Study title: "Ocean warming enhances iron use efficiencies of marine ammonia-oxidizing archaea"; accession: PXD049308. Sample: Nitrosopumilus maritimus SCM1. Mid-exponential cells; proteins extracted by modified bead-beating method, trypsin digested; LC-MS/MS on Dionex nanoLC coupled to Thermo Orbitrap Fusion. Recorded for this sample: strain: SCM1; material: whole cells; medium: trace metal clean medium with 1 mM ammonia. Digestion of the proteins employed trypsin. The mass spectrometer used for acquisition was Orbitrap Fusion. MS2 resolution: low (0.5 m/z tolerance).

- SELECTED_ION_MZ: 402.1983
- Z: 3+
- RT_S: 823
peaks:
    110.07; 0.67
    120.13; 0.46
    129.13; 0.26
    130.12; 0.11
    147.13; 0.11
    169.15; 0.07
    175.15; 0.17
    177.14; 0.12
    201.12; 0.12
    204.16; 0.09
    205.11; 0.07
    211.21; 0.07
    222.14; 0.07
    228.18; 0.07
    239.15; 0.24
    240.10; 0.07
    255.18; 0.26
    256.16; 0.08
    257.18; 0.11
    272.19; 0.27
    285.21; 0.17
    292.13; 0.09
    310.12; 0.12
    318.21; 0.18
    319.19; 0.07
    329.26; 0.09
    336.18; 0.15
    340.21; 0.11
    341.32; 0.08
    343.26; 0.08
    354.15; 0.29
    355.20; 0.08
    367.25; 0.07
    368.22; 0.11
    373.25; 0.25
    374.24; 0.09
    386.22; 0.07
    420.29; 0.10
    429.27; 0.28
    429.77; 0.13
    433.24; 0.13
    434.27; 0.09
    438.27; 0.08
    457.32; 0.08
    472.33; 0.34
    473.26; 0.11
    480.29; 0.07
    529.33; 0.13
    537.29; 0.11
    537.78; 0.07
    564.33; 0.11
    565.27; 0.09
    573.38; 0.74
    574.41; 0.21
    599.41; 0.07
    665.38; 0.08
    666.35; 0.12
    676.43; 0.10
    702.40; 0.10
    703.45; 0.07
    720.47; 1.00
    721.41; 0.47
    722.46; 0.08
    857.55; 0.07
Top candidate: MDTHFTVTPR, high, 99%
Mods: none; Elemental formula: C52H81N15O16S; Bonds covered: 8 of 9; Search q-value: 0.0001; Species: Nitrosopumilus maritimus; Stretches of unproven order: D2-T3
Ions assigned: y_6 = 720.47, y_5 = 573.38, immonium H = 110.07, y_6 13C = 721.41, immonium F = 120.13, y_4 = 472.33, y_7++ = 429.27, y_2 = 272.19, y_2-NH3 = 255.18, y_3 = 373.25, y_5 13C = 574.41, y_1 = 175.15, y_9++ = 537.29, y_4 13C = 473.26, y_6-H2O = 702.40, y_3 13C = 374.24, a_4 = 457.32, y_7 = 857.55, b_6++ = 367.25